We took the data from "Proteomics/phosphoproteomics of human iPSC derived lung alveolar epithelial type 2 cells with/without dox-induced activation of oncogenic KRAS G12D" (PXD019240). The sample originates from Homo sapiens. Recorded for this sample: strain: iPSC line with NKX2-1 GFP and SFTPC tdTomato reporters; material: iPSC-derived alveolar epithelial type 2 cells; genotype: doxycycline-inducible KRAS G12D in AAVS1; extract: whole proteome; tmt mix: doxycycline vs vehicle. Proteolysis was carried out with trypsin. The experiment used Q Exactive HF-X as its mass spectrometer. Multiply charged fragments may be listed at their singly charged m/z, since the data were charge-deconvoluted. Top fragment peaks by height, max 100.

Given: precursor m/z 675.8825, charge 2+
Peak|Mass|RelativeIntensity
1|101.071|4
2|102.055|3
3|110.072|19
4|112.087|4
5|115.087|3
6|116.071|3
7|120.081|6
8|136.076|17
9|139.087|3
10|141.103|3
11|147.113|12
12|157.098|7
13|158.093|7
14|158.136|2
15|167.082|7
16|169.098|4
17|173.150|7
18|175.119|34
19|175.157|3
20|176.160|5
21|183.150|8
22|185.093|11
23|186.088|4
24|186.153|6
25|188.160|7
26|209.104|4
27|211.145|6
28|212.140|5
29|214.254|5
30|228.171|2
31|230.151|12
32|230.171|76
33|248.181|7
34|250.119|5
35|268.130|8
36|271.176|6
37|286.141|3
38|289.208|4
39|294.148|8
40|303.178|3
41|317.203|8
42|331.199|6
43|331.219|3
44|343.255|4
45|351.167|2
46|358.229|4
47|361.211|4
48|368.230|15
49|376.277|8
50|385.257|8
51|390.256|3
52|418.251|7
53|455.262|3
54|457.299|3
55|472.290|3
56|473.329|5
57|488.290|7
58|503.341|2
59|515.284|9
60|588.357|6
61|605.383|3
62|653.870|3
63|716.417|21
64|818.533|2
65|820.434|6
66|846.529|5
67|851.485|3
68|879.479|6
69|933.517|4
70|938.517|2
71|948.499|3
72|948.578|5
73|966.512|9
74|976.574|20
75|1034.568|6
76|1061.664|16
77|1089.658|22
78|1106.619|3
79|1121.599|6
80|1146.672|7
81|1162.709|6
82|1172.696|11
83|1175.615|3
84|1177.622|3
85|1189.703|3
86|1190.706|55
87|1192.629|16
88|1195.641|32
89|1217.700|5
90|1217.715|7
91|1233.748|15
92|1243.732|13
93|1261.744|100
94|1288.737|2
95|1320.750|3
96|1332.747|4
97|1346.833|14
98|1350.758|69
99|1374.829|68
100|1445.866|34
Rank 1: (+229.16)-STLGQYSPLR [0.99]
PTMs: a TMT 6/10/11-plex tag on the N-terminus; Calculated mass: 1349.7506 Da; Intensity explained: 32%; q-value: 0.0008
Marked peaks: 101.071 imm. Q | 112.087 imm. R-NH3 | 136.076 imm. Y | 158.093 y(1)-NH3 | 175.119 y(1) | 230.171 intact tag | 271.176 y(2)-NH3 | 289.208 a(1) | 317.203 b(1) | 368.230 y(3)-NH3 | 385.257 y(3) | 390.256 a(2) | 418.251 b(2) | 455.262 y(4)-NH3 | 472.290 y(4) | 503.341 a(3) | 588.357 b(4) | 716.417 b(5) | 820.434 y(7) | 851.485 a(6) | 879.479 b(6) | 933.517 y(8) | 938.517 a(7) | 948.499 b(7)-H2O | 966.512 b(7) | 1034.568 y(9) | 1350.758 prec